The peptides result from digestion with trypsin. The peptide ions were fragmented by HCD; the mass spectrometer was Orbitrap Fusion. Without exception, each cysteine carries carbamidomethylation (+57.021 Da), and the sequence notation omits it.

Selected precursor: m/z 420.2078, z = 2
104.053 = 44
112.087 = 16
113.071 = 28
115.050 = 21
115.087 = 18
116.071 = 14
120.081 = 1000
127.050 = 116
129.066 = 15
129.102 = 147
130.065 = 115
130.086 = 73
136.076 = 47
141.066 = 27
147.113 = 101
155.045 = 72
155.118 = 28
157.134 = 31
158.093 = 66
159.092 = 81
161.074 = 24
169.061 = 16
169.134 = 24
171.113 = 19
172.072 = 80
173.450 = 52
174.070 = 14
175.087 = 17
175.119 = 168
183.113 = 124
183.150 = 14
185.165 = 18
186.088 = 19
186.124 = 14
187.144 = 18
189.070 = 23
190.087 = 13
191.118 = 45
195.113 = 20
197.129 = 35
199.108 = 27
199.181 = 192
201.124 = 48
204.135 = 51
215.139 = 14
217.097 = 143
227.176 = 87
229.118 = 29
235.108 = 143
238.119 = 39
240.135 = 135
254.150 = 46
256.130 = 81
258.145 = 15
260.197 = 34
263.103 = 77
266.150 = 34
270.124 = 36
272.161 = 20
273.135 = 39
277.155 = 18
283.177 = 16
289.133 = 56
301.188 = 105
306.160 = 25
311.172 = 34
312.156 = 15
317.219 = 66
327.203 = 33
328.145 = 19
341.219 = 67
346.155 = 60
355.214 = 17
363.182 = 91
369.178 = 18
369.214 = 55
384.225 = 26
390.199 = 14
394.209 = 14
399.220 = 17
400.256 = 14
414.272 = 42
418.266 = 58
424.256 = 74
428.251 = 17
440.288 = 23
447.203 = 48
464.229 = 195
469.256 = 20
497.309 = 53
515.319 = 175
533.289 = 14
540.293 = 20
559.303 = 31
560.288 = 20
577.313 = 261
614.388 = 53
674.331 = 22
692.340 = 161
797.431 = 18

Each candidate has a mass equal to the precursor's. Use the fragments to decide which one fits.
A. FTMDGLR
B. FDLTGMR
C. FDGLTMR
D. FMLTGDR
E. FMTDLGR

B, that is, FDLTGMR. A count of matched b and y ions gives 2 for A, 7 for B, 5 for C, 2 for D and 2 for E.

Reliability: 99%
Ions assigned: 104.05 imm M, 112.09 imm R-NH3, 120.08 imm F, 158.09 y1-NH3, 175.12 y1, 235.11 a2, 254.15 int LTG-H2O, 263.10 b2, 272.16 int LTG, 289.13 y2-NH3, 306.16 y2, 346.16 y3-NH3, 363.18 y3, 447.20 y4-NH3, 464.23 y4, 559.30 y5-H2O, 560.29 y5-NH3, 577.31 y5, 674.33 y6-H2O, 692.34 y6